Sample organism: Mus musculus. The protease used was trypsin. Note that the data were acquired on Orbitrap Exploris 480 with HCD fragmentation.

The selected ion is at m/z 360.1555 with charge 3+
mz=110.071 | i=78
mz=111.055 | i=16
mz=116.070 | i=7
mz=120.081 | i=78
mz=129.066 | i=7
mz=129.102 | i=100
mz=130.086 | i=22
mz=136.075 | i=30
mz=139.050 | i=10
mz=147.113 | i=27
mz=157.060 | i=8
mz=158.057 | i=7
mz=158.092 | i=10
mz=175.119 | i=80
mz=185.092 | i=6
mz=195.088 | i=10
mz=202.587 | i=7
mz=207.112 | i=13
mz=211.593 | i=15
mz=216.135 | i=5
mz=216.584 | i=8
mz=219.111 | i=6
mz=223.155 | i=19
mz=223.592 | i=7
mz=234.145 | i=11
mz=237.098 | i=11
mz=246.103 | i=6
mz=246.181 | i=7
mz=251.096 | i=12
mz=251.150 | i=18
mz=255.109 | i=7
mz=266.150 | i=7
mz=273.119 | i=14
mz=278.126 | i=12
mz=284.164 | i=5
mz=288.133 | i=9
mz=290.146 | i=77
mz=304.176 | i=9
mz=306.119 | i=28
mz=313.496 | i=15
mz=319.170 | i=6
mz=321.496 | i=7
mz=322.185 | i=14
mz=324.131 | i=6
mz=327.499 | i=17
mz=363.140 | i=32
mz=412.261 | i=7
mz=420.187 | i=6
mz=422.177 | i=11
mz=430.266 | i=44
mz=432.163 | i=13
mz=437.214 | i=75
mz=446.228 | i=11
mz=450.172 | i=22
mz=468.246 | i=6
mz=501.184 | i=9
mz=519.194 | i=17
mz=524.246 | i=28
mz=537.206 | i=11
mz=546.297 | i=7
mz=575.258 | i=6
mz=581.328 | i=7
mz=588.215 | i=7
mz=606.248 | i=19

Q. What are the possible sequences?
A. EGHGSSSFDR, probability 99%

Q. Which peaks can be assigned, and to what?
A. H immonium at 110.071, F immonium at 120.081, y1-NH3 at 158.092, y1 at 175.119, int(GH) at 195.088, y3^2+ at 219.111, y2-NH3 at 273.119, y2 at 290.146, b3-H2O at 306.119, b3 at 324.131, b4-H2O at 363.140, y3-NH3 at 420.187, y3 at 437.214, b5-H2O at 450.172, y4 at 524.246, b6-H2O at 537.206

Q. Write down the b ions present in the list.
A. b3.

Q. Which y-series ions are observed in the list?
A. y1, y2, y3 and y4.

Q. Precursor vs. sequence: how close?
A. The calculated m/z is 360.1565, so the error is -2.7 ppm.

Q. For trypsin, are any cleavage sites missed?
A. No site was missed.